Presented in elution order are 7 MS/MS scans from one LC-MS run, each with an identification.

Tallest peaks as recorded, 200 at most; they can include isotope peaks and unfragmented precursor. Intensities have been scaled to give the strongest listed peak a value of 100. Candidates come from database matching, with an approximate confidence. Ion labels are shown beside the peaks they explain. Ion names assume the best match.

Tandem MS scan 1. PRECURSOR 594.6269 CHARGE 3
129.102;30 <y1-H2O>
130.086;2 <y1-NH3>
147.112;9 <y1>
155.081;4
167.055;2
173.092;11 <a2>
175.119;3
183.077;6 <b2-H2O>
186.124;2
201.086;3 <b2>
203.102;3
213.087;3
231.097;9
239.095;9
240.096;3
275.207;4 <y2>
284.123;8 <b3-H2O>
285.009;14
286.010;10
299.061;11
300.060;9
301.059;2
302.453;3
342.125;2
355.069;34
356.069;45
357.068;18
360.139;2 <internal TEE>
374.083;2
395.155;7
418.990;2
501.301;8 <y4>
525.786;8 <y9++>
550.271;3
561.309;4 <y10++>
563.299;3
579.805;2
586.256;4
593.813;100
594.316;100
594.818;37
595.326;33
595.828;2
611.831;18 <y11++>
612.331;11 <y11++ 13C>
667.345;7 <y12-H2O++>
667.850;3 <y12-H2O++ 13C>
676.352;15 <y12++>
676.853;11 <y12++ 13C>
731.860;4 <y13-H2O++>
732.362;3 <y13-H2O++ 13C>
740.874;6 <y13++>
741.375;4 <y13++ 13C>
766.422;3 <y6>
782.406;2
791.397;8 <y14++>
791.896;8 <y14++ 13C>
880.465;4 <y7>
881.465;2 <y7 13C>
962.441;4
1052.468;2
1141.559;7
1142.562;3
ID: EATEETAAVNHQPEKK
Confidence: 99%
Molecular formula: C74H120N22O29

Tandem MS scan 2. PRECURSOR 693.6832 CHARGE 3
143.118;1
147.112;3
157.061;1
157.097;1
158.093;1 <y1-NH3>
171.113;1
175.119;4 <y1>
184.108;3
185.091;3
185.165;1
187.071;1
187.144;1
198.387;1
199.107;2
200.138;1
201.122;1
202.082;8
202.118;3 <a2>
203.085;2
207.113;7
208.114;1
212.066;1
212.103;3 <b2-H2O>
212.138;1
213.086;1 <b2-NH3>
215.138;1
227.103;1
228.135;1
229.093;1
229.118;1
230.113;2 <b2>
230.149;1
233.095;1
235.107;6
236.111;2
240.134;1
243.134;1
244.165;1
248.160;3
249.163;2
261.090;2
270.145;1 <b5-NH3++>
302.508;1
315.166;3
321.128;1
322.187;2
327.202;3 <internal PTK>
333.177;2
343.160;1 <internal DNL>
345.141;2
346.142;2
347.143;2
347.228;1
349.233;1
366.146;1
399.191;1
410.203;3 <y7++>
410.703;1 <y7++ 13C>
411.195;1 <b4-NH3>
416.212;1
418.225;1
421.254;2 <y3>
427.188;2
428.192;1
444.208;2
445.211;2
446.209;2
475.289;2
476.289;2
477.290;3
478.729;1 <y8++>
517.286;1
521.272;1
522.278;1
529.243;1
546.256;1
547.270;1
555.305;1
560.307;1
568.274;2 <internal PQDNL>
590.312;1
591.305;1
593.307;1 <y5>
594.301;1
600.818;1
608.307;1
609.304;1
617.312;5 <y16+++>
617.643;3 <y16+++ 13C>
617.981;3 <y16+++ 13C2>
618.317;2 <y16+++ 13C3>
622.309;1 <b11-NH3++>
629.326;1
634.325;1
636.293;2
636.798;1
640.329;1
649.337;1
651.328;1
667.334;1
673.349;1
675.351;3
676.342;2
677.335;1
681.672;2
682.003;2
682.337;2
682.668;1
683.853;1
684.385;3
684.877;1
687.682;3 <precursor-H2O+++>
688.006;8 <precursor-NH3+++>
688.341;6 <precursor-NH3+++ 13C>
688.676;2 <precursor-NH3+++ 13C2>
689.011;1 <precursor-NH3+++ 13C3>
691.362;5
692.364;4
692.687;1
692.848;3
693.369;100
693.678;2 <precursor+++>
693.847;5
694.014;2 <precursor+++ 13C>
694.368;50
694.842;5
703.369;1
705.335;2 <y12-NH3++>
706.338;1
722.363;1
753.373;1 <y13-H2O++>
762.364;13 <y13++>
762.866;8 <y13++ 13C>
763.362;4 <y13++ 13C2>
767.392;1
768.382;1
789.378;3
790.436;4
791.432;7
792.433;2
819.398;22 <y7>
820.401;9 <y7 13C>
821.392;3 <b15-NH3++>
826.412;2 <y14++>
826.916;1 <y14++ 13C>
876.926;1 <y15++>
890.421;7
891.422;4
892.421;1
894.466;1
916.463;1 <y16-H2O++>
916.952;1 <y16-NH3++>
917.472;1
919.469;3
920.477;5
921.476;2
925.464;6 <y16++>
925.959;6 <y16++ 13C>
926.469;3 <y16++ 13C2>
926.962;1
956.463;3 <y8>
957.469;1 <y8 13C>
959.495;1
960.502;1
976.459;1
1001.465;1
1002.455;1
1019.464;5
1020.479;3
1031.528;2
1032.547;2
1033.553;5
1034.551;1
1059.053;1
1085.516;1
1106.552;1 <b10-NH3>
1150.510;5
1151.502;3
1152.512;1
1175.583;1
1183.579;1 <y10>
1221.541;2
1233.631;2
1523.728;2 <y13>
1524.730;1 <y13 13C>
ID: QTPTKPQDNLHPEGDFVR
Confidence: 99%
Molecular formula: C90H139N27O30
Probably mixed in: YAMETNDNLGEK (2+), giving 147.112 y1 | 235.107 b2 | 333.177 y3 | 366.146 b3 | 560.307 y5 | 789.378 y7 | 890.421 y8 | 1019.464 y9 | 1150.510 y10 | 1221.541 y11

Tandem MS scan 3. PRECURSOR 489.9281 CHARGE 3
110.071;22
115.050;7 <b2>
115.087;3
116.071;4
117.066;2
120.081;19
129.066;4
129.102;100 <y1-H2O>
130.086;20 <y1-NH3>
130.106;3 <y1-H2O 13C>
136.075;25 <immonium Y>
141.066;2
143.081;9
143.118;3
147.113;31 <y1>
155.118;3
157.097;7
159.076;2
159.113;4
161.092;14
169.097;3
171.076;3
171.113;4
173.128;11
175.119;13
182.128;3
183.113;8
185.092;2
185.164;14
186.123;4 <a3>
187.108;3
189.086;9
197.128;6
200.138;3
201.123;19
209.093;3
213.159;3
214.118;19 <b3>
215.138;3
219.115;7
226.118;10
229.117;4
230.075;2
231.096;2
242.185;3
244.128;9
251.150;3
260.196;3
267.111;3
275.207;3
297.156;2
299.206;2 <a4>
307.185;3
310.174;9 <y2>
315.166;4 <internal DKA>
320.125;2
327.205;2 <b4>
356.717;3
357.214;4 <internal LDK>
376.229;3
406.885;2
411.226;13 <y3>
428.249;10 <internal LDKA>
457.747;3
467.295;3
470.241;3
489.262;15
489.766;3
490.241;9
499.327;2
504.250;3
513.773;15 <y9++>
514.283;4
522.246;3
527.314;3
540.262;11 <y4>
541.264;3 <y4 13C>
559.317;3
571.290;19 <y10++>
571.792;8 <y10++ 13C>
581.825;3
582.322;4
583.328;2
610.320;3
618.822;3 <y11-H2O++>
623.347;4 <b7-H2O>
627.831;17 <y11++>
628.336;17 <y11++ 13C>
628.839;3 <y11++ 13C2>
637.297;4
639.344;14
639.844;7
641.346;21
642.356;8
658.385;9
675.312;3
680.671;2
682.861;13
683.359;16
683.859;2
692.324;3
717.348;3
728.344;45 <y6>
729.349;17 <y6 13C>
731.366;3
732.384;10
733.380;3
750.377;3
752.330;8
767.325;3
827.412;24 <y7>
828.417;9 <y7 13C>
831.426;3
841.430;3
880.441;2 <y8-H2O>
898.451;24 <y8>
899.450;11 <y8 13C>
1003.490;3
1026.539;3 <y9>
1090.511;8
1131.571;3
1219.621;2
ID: GGVLDKAVSTETYK
Confidence: 99%
Molecular formula: C64H106N16O23

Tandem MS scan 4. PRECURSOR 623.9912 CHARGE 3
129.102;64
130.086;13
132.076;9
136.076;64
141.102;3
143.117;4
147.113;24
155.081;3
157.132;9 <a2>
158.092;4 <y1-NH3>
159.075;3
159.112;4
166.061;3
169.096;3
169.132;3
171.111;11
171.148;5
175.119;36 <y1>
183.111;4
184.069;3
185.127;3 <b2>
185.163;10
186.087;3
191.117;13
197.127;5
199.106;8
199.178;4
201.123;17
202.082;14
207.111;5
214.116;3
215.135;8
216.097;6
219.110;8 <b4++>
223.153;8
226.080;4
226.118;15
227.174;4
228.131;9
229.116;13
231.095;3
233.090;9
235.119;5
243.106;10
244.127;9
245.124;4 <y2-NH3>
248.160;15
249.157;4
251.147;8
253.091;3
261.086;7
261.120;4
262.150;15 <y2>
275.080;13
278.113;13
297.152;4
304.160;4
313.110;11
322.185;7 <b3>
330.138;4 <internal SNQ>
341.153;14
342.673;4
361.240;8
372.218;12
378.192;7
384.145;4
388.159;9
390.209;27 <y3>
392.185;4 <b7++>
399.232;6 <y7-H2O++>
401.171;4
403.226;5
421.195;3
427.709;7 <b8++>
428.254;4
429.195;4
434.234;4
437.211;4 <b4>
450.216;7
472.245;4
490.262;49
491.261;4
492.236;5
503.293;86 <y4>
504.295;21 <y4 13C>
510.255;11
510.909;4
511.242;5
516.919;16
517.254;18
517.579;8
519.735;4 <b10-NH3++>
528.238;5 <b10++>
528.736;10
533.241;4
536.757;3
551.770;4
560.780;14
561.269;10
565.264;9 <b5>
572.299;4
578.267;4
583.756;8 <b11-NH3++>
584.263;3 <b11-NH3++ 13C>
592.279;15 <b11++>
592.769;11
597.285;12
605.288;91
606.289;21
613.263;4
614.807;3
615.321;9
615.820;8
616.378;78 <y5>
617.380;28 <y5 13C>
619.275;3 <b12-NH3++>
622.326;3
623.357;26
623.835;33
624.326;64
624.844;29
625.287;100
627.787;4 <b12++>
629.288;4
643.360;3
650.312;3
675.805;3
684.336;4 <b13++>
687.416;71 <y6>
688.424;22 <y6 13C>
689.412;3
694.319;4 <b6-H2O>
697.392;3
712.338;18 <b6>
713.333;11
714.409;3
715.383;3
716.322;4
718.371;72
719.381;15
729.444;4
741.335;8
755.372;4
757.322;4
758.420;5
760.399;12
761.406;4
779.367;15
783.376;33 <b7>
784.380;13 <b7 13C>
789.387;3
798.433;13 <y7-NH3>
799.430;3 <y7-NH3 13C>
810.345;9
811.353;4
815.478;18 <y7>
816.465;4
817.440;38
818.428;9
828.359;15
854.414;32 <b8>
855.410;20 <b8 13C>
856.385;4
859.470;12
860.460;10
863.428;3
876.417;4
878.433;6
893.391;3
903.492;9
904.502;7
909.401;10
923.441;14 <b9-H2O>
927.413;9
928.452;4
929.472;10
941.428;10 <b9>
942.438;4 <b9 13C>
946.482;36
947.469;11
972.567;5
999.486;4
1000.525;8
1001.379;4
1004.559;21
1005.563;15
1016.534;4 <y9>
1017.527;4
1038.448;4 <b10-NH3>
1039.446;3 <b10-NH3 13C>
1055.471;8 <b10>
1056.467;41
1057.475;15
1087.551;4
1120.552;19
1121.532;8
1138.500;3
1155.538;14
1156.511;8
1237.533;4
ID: ALHDQFAASNQAILQSR
Confidence: 99%
Molecular formula: C80H128N26O26
Probably mixed in: YNPHTQSVEVLDSVER (3+), giving 278.113 b2 | 304.160 y2 | 403.226 y3 | 490.262 y4 | 605.288 y5 | 718.371 y6 | 741.335 b6 | 817.440 y7 | 828.359 b7 | 946.482 y8 | 1056.467 b9 | 1155.538 b10

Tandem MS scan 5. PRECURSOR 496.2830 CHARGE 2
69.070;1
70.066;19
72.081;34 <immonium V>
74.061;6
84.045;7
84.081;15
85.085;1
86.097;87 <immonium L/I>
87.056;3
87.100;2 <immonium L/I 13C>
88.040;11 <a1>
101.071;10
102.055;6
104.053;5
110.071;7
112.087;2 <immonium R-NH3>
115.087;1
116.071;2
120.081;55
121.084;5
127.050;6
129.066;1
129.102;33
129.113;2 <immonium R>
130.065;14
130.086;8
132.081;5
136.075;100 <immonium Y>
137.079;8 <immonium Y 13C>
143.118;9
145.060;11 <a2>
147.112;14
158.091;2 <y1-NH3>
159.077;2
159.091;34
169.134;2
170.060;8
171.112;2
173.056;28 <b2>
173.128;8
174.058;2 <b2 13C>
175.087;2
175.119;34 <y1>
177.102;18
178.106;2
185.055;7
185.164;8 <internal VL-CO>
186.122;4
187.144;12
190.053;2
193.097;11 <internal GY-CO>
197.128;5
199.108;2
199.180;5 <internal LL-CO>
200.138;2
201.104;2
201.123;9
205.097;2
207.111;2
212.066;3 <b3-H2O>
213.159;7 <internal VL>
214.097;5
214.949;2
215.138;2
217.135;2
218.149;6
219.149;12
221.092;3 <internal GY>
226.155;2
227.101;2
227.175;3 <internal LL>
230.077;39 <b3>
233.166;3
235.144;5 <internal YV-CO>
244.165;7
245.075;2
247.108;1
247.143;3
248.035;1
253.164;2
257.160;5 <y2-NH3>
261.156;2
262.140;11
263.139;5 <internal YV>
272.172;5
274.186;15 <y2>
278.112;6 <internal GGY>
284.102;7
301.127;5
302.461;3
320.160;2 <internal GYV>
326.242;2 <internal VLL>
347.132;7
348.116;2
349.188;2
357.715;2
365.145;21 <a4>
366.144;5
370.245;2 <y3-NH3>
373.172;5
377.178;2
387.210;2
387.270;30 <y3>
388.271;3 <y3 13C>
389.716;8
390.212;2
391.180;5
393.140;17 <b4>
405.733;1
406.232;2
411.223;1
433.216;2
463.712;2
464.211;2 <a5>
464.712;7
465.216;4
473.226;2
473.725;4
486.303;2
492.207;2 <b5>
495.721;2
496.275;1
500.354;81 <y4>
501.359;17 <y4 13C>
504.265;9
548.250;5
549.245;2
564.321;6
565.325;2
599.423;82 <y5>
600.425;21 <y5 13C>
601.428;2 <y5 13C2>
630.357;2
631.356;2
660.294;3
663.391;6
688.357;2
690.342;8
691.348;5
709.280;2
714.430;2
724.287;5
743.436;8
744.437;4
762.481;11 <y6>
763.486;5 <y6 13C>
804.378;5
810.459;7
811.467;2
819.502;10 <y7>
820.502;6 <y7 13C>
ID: DGGYVLLVR
Confidence: 99%
Molecular formula: C45H74N12O13

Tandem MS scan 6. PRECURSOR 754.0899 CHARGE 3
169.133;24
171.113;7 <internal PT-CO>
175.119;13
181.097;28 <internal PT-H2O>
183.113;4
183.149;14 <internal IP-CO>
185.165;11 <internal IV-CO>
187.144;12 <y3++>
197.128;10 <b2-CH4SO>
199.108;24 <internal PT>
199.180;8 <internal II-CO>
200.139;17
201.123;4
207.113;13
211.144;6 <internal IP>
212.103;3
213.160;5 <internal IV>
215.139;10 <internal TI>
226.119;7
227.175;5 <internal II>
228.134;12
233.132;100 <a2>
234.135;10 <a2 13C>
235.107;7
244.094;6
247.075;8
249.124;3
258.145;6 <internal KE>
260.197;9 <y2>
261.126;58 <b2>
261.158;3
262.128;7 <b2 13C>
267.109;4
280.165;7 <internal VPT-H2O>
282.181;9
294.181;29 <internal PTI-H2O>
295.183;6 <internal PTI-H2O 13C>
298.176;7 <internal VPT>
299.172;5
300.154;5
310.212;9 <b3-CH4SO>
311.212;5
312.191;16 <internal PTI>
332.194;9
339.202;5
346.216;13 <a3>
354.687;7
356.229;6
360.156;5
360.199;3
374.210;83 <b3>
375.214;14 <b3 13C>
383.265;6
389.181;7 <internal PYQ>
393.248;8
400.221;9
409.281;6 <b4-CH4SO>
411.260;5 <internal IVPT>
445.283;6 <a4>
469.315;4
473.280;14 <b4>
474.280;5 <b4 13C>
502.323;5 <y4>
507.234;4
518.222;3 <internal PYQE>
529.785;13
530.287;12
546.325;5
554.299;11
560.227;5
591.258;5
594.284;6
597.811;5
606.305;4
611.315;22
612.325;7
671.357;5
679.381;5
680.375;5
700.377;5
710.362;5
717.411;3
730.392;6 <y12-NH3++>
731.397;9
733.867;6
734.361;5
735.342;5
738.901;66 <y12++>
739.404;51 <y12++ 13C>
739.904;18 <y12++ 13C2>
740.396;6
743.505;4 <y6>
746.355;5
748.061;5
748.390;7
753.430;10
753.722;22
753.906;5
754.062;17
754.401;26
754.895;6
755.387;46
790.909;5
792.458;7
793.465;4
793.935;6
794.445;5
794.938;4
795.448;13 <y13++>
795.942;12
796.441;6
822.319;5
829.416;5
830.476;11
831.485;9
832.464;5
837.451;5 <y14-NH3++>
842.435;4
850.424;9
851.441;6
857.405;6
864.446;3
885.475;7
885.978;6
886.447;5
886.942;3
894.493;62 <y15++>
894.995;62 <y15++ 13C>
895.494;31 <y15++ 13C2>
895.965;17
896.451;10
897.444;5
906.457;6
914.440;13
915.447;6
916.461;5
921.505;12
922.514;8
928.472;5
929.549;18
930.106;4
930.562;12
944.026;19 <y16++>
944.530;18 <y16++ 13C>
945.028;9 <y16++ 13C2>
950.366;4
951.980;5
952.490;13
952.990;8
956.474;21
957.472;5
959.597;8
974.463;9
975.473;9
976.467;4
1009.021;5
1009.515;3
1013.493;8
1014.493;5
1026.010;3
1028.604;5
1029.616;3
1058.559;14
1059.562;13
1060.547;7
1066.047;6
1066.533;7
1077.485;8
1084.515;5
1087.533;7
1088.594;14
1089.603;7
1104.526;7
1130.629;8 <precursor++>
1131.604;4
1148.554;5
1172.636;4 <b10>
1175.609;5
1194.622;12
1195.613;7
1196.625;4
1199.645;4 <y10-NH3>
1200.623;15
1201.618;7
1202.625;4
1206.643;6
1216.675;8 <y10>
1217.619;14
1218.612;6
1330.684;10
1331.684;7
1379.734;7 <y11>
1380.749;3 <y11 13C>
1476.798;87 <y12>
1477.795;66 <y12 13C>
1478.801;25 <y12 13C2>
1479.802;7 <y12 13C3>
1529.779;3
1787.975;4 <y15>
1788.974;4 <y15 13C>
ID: M[+15.9949]IIVPTIPYQESELKEILK
Confidence: 99%
Molecular formula: C104H174N22O31S

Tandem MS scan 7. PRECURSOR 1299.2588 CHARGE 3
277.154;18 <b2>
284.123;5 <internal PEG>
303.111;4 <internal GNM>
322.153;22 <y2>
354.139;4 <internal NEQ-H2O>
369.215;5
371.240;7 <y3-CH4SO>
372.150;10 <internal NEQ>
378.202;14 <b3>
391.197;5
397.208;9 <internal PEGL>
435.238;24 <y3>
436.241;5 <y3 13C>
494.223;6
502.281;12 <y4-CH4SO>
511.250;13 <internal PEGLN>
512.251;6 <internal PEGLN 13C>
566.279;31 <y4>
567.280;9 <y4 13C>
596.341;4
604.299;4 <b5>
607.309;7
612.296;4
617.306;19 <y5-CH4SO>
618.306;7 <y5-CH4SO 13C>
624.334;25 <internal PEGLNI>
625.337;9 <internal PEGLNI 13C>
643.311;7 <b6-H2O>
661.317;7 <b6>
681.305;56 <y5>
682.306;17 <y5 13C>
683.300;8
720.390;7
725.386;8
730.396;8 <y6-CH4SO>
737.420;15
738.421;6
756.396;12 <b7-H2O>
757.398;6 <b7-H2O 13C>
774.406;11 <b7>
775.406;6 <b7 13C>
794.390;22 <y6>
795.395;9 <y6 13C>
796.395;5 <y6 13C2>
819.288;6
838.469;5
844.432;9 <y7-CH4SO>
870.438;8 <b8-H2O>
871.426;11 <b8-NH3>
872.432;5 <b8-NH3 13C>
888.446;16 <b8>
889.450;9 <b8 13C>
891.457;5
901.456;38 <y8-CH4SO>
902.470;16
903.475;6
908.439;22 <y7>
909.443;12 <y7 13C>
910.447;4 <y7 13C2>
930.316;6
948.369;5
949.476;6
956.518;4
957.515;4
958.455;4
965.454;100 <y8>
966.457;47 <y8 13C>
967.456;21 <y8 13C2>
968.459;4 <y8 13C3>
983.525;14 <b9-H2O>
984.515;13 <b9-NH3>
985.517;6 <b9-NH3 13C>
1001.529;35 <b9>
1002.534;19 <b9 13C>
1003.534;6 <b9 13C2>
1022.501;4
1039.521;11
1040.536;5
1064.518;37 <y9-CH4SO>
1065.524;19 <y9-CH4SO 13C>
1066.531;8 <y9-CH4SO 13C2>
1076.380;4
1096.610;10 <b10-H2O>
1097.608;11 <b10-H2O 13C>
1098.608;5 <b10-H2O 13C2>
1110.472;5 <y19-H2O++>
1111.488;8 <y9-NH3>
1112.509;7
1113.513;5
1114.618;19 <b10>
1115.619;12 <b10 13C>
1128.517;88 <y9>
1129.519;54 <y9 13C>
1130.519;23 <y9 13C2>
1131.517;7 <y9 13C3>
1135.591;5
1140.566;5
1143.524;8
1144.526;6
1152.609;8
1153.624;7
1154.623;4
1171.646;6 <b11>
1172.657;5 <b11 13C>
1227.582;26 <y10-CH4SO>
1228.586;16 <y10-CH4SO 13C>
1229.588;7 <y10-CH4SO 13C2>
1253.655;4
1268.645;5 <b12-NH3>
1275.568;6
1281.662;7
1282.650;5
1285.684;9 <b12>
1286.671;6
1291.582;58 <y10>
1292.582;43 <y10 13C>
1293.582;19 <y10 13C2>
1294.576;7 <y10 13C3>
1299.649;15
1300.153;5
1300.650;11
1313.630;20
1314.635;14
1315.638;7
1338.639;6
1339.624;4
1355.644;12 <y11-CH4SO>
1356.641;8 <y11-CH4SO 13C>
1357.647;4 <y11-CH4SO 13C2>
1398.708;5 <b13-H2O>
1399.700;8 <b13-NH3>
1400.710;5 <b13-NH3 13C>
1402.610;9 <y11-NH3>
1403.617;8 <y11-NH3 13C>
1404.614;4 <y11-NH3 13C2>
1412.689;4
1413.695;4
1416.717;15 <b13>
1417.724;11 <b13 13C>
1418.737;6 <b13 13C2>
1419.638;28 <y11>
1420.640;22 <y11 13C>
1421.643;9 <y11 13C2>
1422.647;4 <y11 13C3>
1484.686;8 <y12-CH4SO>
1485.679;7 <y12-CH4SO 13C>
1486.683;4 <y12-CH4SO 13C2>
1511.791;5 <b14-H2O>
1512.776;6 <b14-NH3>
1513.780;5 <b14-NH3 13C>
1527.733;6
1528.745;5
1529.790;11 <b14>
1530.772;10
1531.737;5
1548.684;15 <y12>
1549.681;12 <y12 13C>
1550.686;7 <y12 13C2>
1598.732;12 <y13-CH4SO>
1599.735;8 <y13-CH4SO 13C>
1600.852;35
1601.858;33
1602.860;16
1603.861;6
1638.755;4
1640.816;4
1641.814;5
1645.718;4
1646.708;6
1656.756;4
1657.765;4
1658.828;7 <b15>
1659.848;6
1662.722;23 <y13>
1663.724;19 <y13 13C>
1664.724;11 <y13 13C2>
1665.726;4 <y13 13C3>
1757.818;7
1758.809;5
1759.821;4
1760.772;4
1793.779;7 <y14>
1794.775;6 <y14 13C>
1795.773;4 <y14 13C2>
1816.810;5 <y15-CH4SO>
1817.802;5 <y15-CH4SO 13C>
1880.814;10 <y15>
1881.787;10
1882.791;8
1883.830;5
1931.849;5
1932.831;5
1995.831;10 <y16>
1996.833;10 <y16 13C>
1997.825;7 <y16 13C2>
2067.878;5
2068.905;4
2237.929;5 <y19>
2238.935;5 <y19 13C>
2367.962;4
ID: IYTPEGLNILGNMIEGNADSMNEQYYGNIDMLM[+15.9949]R
Confidence: 99%
Molecular formula: C166H259N43O57S4

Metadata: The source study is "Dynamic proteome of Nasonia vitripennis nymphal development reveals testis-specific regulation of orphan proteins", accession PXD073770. Biological source: Nasonia vitripennis. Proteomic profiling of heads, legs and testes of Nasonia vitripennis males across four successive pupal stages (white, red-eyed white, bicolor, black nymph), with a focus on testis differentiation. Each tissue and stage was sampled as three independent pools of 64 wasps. Digestion enzyme: trypsin. Instrument for these spectra: Q Exactive HF.